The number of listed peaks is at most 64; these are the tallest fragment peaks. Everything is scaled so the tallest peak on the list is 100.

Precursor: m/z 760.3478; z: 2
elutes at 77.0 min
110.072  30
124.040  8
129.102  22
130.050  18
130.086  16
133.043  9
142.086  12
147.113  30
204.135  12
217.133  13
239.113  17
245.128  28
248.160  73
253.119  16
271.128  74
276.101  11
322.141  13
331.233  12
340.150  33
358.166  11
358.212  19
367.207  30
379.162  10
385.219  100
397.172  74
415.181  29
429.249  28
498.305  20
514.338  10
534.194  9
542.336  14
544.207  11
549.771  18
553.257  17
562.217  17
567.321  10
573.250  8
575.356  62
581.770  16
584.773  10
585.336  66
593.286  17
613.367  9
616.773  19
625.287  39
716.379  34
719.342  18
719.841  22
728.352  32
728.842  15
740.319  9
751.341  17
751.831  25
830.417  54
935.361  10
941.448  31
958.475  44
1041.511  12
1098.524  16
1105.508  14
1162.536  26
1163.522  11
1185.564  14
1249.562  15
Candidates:
1. (+27.99)-LESGM(+15.99)QNMSIHTK	90%
PTMs: formylation on the N-terminus and oxidation on M5; Formula: C61H102N18O23S2; Calculated monoisotopic mass: 1518.6807 Da; Intensity explained: 75%; Bond coverage: 12 of 12; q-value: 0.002; Species: Homo sapiens; Precursor neutral mass: 1518.681 Da; Order not fixed by the main ion series: none
Assignments:
110.07	immonium H
129.10	y1-H2O
130.09	y1-NH3
142.09	b1
147.11	y1
239.11	internal-HT
248.16	y2
253.12	b2-H2O
271.13	b2
276.10	internal-M(+15.99)Q
340.15	b3-H2O
367.21	y3-H2O
385.22	y3
397.17	b4-H2O
415.18	b4
498.31	y4
544.21	b5-H2O
549.77	y10-CH4SO^2
553.26	y9^2
562.22	b5
567.32	y5-H2O
581.77	y10^2
585.34	y5
593.29	y11-CH4SO^2
616.77	y11-NH3^2
625.29	y11^2
716.38	y6
728.35	precursor-CH4SO^2
740.32	b7-CH4SO
751.34	precursor-H2O^2
751.83	precursor-NH3^2
830.42	y7
935.36	b8
941.45	y8-NH3
958.48	y8
1041.51	y9-CH4SO
1105.51	y9
1162.54	y10
1185.56	y11-CH4SO
1249.56	y11

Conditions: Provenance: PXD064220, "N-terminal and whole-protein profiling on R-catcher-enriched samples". Species of origin: Homo sapiens. Sample conditions: material: cell line lysate, R-catcher-enriched proteins; treatment: R-catcher pull-down (N-terminal arginylation binder); extract: whole-protein tryptic digest, high-pH RPLC fractionated; fraction: high-pH fraction 05. The proteins had been digested by trypsin. Instrument: Q Exactive, HCD.